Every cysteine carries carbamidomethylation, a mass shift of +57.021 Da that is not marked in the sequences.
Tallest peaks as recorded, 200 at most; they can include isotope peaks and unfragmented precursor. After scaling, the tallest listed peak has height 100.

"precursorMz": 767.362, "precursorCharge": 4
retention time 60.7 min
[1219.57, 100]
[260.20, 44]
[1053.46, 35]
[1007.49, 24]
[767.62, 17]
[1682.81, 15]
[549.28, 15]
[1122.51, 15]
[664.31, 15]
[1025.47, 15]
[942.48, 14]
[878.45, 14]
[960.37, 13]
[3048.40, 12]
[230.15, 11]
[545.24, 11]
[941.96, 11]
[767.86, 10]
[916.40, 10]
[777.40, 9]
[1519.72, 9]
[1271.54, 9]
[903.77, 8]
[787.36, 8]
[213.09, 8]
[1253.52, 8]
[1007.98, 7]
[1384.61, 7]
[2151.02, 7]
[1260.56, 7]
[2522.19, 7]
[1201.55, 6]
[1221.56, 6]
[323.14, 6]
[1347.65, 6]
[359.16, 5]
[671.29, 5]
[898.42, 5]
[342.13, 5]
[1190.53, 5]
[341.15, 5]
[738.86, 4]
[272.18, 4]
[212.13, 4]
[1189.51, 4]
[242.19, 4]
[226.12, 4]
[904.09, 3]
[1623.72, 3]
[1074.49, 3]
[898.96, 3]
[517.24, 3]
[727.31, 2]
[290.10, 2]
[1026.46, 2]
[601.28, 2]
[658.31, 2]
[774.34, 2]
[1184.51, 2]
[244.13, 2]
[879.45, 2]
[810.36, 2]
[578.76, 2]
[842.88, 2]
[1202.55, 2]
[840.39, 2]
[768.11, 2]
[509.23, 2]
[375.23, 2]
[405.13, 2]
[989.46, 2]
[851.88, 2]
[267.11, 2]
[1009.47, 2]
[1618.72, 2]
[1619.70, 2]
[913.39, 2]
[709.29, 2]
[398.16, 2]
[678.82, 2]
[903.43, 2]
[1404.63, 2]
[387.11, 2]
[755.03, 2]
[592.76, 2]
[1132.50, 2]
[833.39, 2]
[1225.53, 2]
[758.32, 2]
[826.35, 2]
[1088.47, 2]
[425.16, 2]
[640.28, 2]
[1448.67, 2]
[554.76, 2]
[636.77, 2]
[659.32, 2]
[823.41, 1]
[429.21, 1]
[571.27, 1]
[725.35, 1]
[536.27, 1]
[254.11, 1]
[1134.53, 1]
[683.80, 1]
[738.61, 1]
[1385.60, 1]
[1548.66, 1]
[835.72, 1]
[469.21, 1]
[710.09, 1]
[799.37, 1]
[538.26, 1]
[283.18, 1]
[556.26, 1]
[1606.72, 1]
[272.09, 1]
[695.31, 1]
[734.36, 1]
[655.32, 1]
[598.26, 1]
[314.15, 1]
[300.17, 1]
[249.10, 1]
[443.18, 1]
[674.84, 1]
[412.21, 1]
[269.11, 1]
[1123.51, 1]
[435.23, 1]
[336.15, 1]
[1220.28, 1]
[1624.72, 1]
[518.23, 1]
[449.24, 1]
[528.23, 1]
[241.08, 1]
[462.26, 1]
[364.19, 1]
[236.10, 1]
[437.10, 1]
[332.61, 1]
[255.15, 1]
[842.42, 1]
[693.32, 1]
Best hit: DDKWLEEHMSLYATKPDETLDSSDIK
Conf.: confident
Other candidates: none
PTMs: none
Calculated monoisotopic mass: 3065.4176 Da
Bonds covered: 23 of 25
Protein match: Heme peroxidase (SMACR_08010, A0A8S8ZUB8)
Residues: 204-229
Neutral mass: 3065.419 Da
Residues the ladder does not order: D2-K3, I25-K26
Matched peaks: 1219.57 y11, 260.20 y2, 1053.46 b8, 1007.49 y9, 1682.81 y15, 549.28 y5, 1122.51 y10, 664.31 y6, 1025.47 a8, 878.45 y8, 230.15 TK internal, 545.24 b4, 941.96 y17 2+, 916.40 b7, 777.40 y7, 1519.72 y14, 1271.54 b10, 787.36 b6, 213.09 PD internal, 1253.52 b10-H2O, 1384.61 b11, 2151.02 y19, 2522.19 y22, 1201.55 y11-H2O, 1347.65 y12, 359.16 b3, 671.29 PDETLD internal, 342.13 b3-NH3, 341.15 b3-H2O, 738.86 y25 4+ M+1, 272.18 WL-CO internal, 242.19 y2-H2O, 517.24 a4, 290.10 DSS internal, 601.28 y11-H2O 2+, 658.31 b5, 774.34 b12 2+, 1184.51 b9, 244.13 DK internal, 879.45 y8 M+1, 1202.55 y11-H2O M+1, 509.23 LEEH internal, 375.23 y3, 989.46 y9-H2O, 851.88 b14-NH3 2+, 267.11 EH internal, 1618.72 b13, 903.43 y23 3+, 592.76 b9 2+, 833.39 y15-NH3 2+, 429.21 WLE internal, 683.80 b11-H2O 2+, 738.61 y25 4+, 272.09 DSS-H2O internal, 300.17 WL internal, 249.10 EH-H2O internal, 443.18 PDET internal, 269.11 HM internal, 1123.51 y10 M+1, 336.15 YAT internal, 518.23 b8-H2O 2+, 449.24 LYAT internal, 462.26 y4, 364.19 SLY internal

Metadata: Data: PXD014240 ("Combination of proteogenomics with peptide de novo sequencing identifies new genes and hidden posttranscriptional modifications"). The sample derives from Sordaria macrospora. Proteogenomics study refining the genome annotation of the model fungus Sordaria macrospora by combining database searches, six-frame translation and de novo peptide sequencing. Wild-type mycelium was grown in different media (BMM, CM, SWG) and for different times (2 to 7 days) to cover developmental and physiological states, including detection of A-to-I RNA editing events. Conditions of this sample: strain: R19027 (wild type); genotype: wild type; genome: PRJNA391581; material: mycelium; time: 7 days; medium: BMM liquid medium; method: trypsin digestion, pH 8. The protein sample was treated with trypsin for digestion.